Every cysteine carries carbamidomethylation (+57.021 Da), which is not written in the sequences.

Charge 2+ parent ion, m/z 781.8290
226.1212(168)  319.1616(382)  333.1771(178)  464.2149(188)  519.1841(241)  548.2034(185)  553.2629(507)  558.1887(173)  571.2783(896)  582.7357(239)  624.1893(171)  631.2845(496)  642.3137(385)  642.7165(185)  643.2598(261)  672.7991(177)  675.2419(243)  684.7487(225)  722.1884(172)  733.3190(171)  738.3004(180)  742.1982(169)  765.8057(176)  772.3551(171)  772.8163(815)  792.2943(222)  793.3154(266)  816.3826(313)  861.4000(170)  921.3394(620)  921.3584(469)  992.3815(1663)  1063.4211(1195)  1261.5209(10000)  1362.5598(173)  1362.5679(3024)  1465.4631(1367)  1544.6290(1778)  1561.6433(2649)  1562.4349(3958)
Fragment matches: 319.1616 is y3 | 553.2629 is b6-H2O | 571.2783 is b6 | 582.7357 is y11²⁺ | 642.3137 is b7 | 772.8163 is prec-H2O²⁺ | 792.2943 is y7 | 921.3394 is y8 | 992.3815 is y9 | 1063.4211 is y10 | 1261.5209 is y12 | 1362.5679 is y13
Leading candidate: AETPTAAEDDNEGDK
Posterior probability: 99%
Other possibilities: none close
Modified residues: none
Formula: C61H95N17O31
Calculated mass: 1561.6380 Da
Share of listed intensity explained: 57%
Bond coverage: 8 of 14
Organism: Homo sapiens
Stretches of unproven order: A1-E2, D9-E12, G13-K15

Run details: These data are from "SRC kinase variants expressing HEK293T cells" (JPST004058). The sample was sourced from Homo sapiens. Lysate digested with EasyPep Mini kit; phosphopeptides enriched with High-Select TiO2 kit; LC-MS/MS. The proteins had been digested by trypsin.